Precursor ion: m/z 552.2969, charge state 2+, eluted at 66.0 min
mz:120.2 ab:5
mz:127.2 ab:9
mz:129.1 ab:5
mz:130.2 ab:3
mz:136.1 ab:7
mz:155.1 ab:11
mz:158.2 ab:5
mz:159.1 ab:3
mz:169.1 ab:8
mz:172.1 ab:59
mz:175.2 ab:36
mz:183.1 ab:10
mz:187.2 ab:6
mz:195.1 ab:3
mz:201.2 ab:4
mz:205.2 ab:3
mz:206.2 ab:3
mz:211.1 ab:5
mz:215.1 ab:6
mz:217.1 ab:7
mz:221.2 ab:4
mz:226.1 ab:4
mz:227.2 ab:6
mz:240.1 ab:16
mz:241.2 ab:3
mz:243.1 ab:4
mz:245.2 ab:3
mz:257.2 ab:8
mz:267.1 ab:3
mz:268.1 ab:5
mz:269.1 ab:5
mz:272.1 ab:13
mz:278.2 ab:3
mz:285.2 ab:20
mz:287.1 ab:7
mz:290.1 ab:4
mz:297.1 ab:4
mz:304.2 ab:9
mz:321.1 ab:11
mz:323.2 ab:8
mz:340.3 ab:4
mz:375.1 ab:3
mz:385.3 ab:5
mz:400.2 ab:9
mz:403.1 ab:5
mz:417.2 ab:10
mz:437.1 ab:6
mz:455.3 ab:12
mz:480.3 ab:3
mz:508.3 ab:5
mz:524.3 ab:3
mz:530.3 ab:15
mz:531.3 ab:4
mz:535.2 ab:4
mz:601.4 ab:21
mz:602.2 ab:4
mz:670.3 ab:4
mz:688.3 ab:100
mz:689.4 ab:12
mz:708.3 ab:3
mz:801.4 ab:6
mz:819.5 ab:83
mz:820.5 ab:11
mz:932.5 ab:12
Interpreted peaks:
mz,ion
155.1,b2-NH3
158.2,y1-NH3
172.1,b2
175.2,y1
257.2,a3
267.1,b3-H2O
268.1,b3-NH3
285.2,b3
287.1,y2-NH3
304.2,y2
400.2,y3-NH3
417.2,y3
530.3,y4
531.3,y4 isotope
601.4,y5
602.2,y5 isotope
688.3,y6
689.4,y6 isotope
801.4,y7-H2O
819.5,y7
820.5,y7 isotope
932.5,y8
Proposed peptides:
* GNIMSALLER, probability 99%
Modified residues: none
Formula: C46H82N14O15S
Calculated monoisotopic mass: 1102.5805 Da
Precursor error: -1.1 ppm
Matched intensity: 66%
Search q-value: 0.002
Source protein: DGAT1/2-independent enzyme synthesizing storage lipids (TMEM68, Q96MH6)
Organism: Homo sapiens
Measured neutral mass: 1102.579 Da

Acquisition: The sample was sourced from Homo sapiens. Conditions of this sample: run type: fraction series; strain: HCCLM3; material: cultured cells; health: hepatocellular carcinoma; medium: DMEM with 10% fetal bovine serum; extract: whole-cell lysate tryptic peptides, high-pH reversed-phase fractionated; fraction: 6. The peptides come from proteins digested with trypsin. How were the spectra acquired? On Q Exactive HF, using HCD. MS2 resolution: low (0.5 m/z tolerance).